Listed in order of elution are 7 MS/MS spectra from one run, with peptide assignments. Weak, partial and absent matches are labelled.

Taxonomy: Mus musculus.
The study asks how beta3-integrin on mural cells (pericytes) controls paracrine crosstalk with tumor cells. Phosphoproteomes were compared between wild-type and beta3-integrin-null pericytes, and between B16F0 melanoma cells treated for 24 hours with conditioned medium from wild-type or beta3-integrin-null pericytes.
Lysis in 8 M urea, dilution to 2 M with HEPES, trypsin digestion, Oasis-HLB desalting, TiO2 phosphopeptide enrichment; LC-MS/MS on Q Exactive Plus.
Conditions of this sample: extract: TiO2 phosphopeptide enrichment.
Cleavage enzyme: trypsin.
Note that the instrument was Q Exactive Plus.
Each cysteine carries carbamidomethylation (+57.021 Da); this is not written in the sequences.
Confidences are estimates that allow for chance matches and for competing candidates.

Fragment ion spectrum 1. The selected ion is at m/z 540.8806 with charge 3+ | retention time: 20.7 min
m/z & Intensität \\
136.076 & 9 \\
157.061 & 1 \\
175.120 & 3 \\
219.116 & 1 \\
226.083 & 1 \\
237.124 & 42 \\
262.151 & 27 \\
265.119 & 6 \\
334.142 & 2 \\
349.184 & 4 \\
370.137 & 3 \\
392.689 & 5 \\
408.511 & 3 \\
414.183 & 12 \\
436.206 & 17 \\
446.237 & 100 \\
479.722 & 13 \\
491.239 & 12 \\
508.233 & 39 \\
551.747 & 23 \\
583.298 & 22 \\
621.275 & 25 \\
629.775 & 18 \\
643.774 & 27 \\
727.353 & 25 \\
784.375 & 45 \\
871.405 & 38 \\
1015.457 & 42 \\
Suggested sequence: TYS[Phospho]SSGSSGGSHPSSR
Chance of being right: 0.95
Modifications: phosphorylation on S3
Calculated monoisotopic mass: 1619.6213 Da
From protein: Abl interactor 2 (Abi2, P62484)
Measured neutral mass: 1619.620 Da
Peaks accounted for:
- imm(Y), 136.08
- y1, 175.12
- a2, 237.12
- y2, 262.15
- b2, 265.12
- b3-H3PO4, 334.14
- y3, 349.18
- y8++, 392.69
- y9++, 436.21
- y4, 446.24
- y10++, 479.72
- y11++, 508.23
- y12++, 551.75
- y5, 583.30
- y14-H3PO4++, 629.78
- y7, 727.35
- y8, 784.38
- y9, 871.41
- y11, 1015.46

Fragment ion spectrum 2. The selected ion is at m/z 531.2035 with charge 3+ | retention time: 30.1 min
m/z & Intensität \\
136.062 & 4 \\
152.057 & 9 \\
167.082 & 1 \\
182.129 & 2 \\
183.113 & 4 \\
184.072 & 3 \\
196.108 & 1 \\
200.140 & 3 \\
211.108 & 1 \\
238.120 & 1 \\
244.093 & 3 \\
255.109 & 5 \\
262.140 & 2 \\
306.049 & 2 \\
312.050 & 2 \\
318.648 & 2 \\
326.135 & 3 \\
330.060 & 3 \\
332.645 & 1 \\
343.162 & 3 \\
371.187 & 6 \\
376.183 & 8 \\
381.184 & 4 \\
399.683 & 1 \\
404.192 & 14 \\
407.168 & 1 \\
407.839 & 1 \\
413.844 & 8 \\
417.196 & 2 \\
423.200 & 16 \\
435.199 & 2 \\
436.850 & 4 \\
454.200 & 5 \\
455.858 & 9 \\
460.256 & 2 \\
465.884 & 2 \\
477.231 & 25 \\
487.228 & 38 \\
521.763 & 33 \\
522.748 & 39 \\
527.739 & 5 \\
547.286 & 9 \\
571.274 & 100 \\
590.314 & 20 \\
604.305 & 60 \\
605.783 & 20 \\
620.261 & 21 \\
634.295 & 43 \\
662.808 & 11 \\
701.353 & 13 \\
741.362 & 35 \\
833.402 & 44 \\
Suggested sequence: AGGS[Phospho]PAS[Phospho]YHGSTSPR
Chance of being right: 0.99
Modifications: phosphorylation on S4 and phosphorylation on S7
Calculated monoisotopic mass: 1590.5865 Da
From protein: Epsin-2 (Epn2, Q8CHU3)
Measured neutral mass: 1590.589 Da
Peaks accounted for:
- b4-H3PO4, 255.11
- y7++, 371.19
- b6-H3PO4, 423.20
- y4, 460.26
- y9-H3PO4++, 487.23
- y10-H3PO4++, 522.75
- y5, 547.29
- y11-H3PO4++, 571.27
- y6, 604.31
- y11++, 620.26
- y7, 741.36
Likely co-fragmented peptide: QVDQLTNDK [z=2] - y2 262.14, b3 343.16, y3 376.18, y4 477.23, y5 590.31, y7 833.40

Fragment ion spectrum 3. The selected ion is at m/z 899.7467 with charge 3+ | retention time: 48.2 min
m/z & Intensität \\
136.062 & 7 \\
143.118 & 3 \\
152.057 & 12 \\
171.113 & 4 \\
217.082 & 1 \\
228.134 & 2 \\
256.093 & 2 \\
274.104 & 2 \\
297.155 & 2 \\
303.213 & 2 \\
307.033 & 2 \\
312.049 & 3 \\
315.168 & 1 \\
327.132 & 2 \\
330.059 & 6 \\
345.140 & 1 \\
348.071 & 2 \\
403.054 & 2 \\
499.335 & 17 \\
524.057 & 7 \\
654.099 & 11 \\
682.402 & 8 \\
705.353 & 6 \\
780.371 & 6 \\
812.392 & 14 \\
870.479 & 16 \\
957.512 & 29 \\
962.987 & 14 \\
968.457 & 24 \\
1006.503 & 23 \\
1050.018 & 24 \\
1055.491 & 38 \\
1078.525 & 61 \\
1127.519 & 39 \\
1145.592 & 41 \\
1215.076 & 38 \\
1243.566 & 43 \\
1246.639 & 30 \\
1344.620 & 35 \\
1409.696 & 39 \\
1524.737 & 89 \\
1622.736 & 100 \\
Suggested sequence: VAGSEGSSSTLVDYTSTSSTGGS[Phospho]PVRK
Chance of being right: 0.98
Modifications: phosphorylation on S23
Calculated monoisotopic mass: 2696.2178 Da
From protein: E3 ubiquitin-protein ligase RBBP6 (Rbbp6, P97868)
Measured neutral mass: 2696.218 Da
Peaks accounted for:
- a2, 143.12
- b2, 171.11
- int(SE), 217.08
- b3, 228.13
- int(GSE-H2O), 256.09
- int(GSE), 274.10
- b4-H2O, 297.16
- y2, 303.21
- b4, 315.17
- int(AGSE), 345.14
- y4, 499.34
- y7-H3PO4, 682.40
- y6-H2O, 705.35
- y7, 780.37
- y16-H3PO4++, 812.39
- y9-H3PO4, 870.48
- y10-H3PO4, 957.51
- y19-H3PO4++, 962.99
- y9, 968.46
- y20-H3PO4++, 1006.50
- y21-H3PO4++, 1050.02
- y10, 1055.49
- y22-H3PO4++, 1078.53
- y22++, 1127.52
- y12-H3PO4, 1145.59
- y25-H3PO4++, 1215.08
- y12, 1243.57
- y13-H3PO4, 1246.64
- y13, 1344.62
- y14-H3PO4, 1409.70
- y15-H3PO4, 1524.74

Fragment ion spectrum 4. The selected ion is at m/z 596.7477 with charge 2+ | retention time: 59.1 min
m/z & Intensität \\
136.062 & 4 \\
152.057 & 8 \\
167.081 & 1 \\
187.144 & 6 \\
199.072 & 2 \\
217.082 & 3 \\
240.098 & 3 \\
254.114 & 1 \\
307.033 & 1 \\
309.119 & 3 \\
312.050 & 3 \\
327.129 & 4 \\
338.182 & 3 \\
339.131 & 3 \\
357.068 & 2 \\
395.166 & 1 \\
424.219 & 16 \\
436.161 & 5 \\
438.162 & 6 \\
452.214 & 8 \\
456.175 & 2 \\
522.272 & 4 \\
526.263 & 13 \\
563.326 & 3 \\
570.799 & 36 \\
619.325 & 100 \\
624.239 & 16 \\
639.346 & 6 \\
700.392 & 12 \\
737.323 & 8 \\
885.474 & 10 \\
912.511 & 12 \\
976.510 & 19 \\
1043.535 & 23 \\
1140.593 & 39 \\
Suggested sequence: [Gln->pyro-Glu]-QQSEISTHS[Phospho]I
Chance of being right: 0.95
Modifications: cyclisation to pyroglutamate on the N-terminus and phosphorylation on S9
Calculated monoisotopic mass: 1191.4809 Da
From protein: Ras GTPase-activating protein 3 (Rasa3, Q60790)
Measured neutral mass: 1191.481 Da
Peaks accounted for:
- b2, 240.10
- b3-H2O, 309.12
- b3, 327.13
- y3-H3PO4, 338.18
- y3, 436.16
- b4-H2O, 438.16
- b4, 456.18
- y5-H3PO4, 526.26
- y5, 624.24
- y6-H3PO4, 639.35
- y6, 737.32

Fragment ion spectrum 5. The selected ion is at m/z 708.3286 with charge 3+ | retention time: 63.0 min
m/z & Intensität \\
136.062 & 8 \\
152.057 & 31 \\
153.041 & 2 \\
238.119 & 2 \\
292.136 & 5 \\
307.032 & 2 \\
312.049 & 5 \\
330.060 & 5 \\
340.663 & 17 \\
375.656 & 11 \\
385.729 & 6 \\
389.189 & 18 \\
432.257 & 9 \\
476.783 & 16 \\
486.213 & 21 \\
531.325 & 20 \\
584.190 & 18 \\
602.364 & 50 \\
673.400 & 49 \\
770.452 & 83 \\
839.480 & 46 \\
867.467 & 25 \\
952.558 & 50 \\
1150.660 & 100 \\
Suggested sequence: MDRT[Phospho]PPPPTLS[Phospho]PAAVTVGR
Chance of being right: 0.99
Modifications: phosphorylation on T4 and phosphorylation on S11
Calculated monoisotopic mass: 2121.9683 Da
From protein: Polyhomeotic-like protein 3 (Phc3, Q8CHP6)
Measured neutral mass: 2121.964 Da
Peaks accounted for:
- b5-H3PO4++, 292.14
- b6-H3PO4++, 340.66
- y8++, 385.73
- b7-H3PO4++, 389.19
- y4, 432.26
- y10-H3PO4++, 476.78
- b4-H3PO4, 486.21
- y5, 531.33
- b4, 584.19
- y6, 602.36
- y7, 673.40
- y8, 770.45
- y9-H3PO4, 839.48
- y10-H3PO4, 952.56
- y12-H3PO4, 1150.66

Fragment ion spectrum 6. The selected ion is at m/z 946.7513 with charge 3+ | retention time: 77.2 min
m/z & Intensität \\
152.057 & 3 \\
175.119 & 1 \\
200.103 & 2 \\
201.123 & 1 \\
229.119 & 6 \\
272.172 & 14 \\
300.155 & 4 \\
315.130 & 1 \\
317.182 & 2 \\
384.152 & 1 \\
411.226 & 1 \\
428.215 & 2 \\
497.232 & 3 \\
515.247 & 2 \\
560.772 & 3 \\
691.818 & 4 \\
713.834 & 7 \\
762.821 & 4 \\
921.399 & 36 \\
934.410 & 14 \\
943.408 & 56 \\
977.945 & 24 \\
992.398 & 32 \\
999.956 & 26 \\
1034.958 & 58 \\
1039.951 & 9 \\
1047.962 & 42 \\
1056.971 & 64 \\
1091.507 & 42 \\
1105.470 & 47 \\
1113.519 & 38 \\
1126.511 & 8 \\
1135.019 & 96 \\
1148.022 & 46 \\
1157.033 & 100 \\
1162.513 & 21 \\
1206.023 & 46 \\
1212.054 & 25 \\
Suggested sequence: LDAQSLNLSQEDFDRYMSGQTS[Phospho]PR
Chance of being right: 0.50
Lower-ranked matches: LDAQSLNLSQEDFDRYMS[Phospho]GQTSPR - 0.30; LDAQSLNLSQEDFDRYMSGQT[Phospho]SPR - 0.05
From protein: Rab5 GDP/GTP exchange factor (Rabgef1, Q9JM13)
Measured neutral mass: 2837.232 Da
Peaks accounted for (first sequence):
- y1, 175.12
- int(AQ), 200.10
- a2, 201.12
- b2, 229.12
- y2, 272.17
- b3, 300.16
- int(DAQ), 315.13
- b4, 428.22
- b5-H2O, 497.23
- b5, 515.25
- y12-H3PO4++, 713.83
- y12++, 762.82
- y16-H3PO4++, 943.41
- y16++, 992.40
- y17-H3PO4++, 999.96
- y18-H3PO4++, 1056.97
- y19-H3PO4++, 1113.52
- y20-H3PO4++, 1157.03
- y19++, 1162.51
- y20++, 1206.02

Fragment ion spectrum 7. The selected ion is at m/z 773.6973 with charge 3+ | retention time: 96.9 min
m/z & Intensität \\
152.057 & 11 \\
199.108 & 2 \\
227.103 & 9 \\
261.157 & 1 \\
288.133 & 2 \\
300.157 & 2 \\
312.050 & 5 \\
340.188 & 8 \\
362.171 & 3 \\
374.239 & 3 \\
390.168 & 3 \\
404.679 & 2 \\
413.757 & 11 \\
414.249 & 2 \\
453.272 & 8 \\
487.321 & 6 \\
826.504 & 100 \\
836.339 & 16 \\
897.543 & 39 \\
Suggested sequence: TWTFCGT[Phospho]PEYVAPEIILNK
Chance of being right: 0.60
Lower-ranked matches: TWT[Phospho]FCGTPEYVAPEIILNK - 0.20; TWTFCGTPEY[Phospho]VAPEIILNK - 0.05
From protein: cGMP-dependent protein kinase 1 (Prkg1, P0C605)
Measured neutral mass: 2318.070 Da
Peaks accounted for (first sequence):
- int(PE-CO), 199.11
- int(PE), 227.10
- y2, 261.16
- b2, 288.13
- int(PEI), 340.19
- y3, 374.24
- int(PEY), 390.17
- y7++, 413.76
- int(PEII), 453.27
- y4, 487.32
- y7, 826.50
- b7-H3PO4, 836.34
- y8, 897.54